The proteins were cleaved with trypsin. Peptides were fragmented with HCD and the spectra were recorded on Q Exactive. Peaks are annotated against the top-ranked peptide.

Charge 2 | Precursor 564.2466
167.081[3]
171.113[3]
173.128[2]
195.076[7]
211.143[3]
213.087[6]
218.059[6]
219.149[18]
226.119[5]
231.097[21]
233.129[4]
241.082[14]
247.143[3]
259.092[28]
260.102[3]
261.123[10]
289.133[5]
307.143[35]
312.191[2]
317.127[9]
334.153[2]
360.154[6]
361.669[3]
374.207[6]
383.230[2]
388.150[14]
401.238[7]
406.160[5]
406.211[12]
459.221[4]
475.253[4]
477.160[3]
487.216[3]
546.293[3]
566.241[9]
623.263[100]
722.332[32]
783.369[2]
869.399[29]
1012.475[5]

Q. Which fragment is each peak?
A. {"218.059": "internal-GC[Carbamidomethyl]", "219.149": "internal-FV-CO", "231.097": "a2", "241.082": "b2-H2O", "247.143": "internal-FV", "259.092": "b2", "289.133": "y2-H2O", "307.143": "y2", "317.127": "internal-VGC[Carbamidomethyl]", "361.669": "y6(2+)", "388.150": "b3-H2O", "406.160": "b3", "406.211": "y3", "477.160": "internal-GC[Carbamidomethyl]VC[Carbamidomethyl]", "487.216": "b4-H2O", "566.241": "y4", "623.263": "y5", "722.332": "y6", "869.399": "y7"}

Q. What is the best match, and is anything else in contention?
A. EEFVGC[Carbamidomethyl]VC[Carbamidomethyl]K
Confidence in the match: 99%

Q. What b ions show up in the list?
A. b2 and b3.

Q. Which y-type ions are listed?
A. y2, y3, y4, y5, y6 and y7.

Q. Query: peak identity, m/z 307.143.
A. The ion at m/z 307.143 is y2, corresponding to the last 2 residues (CK), charge 1+.